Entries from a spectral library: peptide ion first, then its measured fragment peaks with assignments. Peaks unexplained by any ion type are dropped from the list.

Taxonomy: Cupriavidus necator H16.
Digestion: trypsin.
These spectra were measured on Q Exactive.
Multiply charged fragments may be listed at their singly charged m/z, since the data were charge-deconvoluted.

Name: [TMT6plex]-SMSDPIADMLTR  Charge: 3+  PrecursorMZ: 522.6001
```text
- mz[104.054]=0.109 M immonium
- mz[112.088]=0.045 R-NH3 immonium
- mz[158.093]=0.064 y1-NH3
- mz[175.120]=0.252 y1
- mz[215.141]=0.035 internal LT
- mz[230.172]=0.339 whole tag
- mz[259.142]=0.092 y2-NH3
- mz[276.169]=0.049 y2
- mz[317.204]=0.073 b1
- mz[318.114]=0.056 internal ADM
- mz[372.227]=0.035 y3-NH3
- mz[389.254]=0.074 y3
- mz[448.246]=0.100 b2
- mz[517.267]=0.066 b3-H2O
- mz[520.294]=0.300 y4
- mz[632.293]=0.081 b4-H2O
- mz[635.321]=0.169 y5
- mz[650.305]=1.000 b4
- mz[706.355]=0.455 y6
- mz[747.359]=0.196 b5
- mz[819.443]=0.061 y7
```
Reliability: near certain, 99%

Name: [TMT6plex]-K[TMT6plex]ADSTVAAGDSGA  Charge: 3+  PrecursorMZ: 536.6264
```text
- mz[115.087]=0.027 internal AA-CO
- mz[117.067]=0.047 internal SG-CO
- mz[143.082]=0.050 internal AA
- mz[145.061]=0.144 internal SG
- mz[147.077]=0.304 y2
- mz[173.056]=0.033 internal GD
- mz[185.056]=0.059 internal DS-H2O
- mz[203.067]=0.034 internal DS
- mz[230.171]=0.137 whole tag
- mz[234.109]=0.054 y3
- mz[242.078]=0.076 internal GDS-H2O
- mz[244.094]=0.052 internal AGD
- mz[260.089]=0.032 internal GDS
- mz[331.126]=0.030 y4-H2O
- mz[773.494]=0.416 b3
- mz[860.527]=0.133 b4
- mz[933.580]=0.295 a5
- mz[943.564]=0.182 b5-H2O
- mz[961.575]=0.837 b5
- mz[1032.648]=0.355 a6
- mz[1042.633]=0.095 b6-H2O
- mz[1060.643]=0.907 b6
- mz[1103.685]=0.078 a7
- mz[1131.680]=1.000 b7
- mz[1202.717]=0.247 b8
- mz[1259.737]=0.127 b9
- mz[1374.765]=0.252 b10
```
Reliability: near certain, 99%

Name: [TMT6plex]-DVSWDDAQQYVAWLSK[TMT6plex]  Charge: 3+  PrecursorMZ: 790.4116
```text
- mz[101.072]=0.334 Q immonium
- mz[136.077]=0.718 Y immonium
- mz[143.119]=0.134 internal VA-CO
- mz[159.093]=0.558 W immonium
- mz[171.114]=0.109 internal VA
- mz[187.073]=0.108 internal DA
- mz[200.104]=0.140 internal AQ
- mz[201.124]=0.151 internal LS
- mz[230.172]=0.898 whole tag
- mz[257.125]=0.252 internal QQ
- mz[263.138]=0.110 internal YV
- mz[292.130]=0.089 internal QY
- mz[345.199]=0.134 b1
- mz[376.278]=0.930 y1
- mz[444.268]=0.134 b2
- mz[463.310]=1.000 y2
- mz[531.300]=0.308 b3
- mz[576.394]=0.516 y3
- mz[717.380]=0.304 b4
- mz[762.471]=0.465 y4
- mz[832.405]=0.249 b5
- mz[833.511]=0.429 y5
- mz[932.588]=0.104 y6
- mz[947.432]=0.857 b6
- mz[1018.471]=0.657 b7
- mz[1146.532]=0.335 b8
- mz[1274.588]=0.472 b9
- mz[1437.649]=0.187 b10
```
Reliability: near certain, 99%

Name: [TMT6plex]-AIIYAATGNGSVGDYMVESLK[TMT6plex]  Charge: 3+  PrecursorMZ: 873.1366
```text
- mz[104.054]=0.061 M immonium
- mz[136.077]=0.499 Y immonium
- mz[159.077]=0.054 internal TG
- mz[172.073]=0.069 internal GN
- mz[201.125]=0.046 internal SL
- mz[203.122]=0.068 internal MV-CO
- mz[230.171]=0.523 whole tag
- mz[231.118]=0.045 internal MV
- mz[273.214]=0.055 a1
- mz[295.113]=0.054 internal YM
- mz[301.209]=0.196 b1
- mz[336.120]=0.083 internal GDY
- mz[376.278]=1.000 y1
- mz[386.298]=0.066 a2
- mz[414.293]=0.348 b2
- mz[489.362]=0.377 y2
- mz[527.378]=0.578 b3
- mz[576.394]=0.549 y3
- mz[662.447]=0.055 a4
- mz[687.428]=0.109 y4-H2O
- mz[690.441]=0.658 b4
- mz[705.436]=0.649 y4
- mz[761.478]=0.927 b5
- mz[804.505]=0.499 y5
- mz[832.516]=0.776 b6
- mz[915.554]=0.114 b7-H2O
- mz[933.564]=0.369 b7
- mz[935.545]=0.254 y6
- mz[972.576]=0.161 b8-H2O
- mz[990.586]=0.082 b8
- mz[1086.622]=0.064 b9-H2O
- mz[1098.610]=0.136 y7
- mz[1104.633]=0.084 b9
- mz[1143.641]=0.086 b10-H2O
- mz[1161.650]=0.444 b10
- mz[1195.634]=0.056 y8-H2O
- mz[1213.636]=0.136 y8
- mz[1230.666]=0.230 b11-H2O
- mz[1248.683]=0.083 b11
- mz[1270.658]=0.271 y9
- mz[1329.735]=0.055 b12-H2O
- mz[1369.717]=0.046 y10
- mz[1501.786]=0.066 b14-H2O
- mz[1519.787]=0.048 b14
```
Reliability: near certain, 99%